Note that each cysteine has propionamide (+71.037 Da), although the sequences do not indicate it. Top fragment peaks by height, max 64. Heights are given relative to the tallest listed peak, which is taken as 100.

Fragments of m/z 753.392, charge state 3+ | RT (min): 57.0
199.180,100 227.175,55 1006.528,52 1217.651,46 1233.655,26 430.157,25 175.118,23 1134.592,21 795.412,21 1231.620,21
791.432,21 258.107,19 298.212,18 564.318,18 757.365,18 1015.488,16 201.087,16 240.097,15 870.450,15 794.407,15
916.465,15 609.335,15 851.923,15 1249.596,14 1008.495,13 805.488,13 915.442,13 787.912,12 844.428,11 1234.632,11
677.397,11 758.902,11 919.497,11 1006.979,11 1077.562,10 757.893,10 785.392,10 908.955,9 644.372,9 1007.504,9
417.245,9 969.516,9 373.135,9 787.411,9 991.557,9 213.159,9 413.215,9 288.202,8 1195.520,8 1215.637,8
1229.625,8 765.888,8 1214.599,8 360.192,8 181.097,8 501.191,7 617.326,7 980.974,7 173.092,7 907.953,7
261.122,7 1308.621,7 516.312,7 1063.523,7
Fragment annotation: none made
Candidates, best first: none found
Precursor neutral mass: 2257.154 Da

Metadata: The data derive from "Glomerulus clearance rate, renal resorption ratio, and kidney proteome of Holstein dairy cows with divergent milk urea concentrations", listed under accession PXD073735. Sample from Bos taurus. Enzymatic digestion was performed using trypsin. Instrument for these spectra: Q Exactive HF.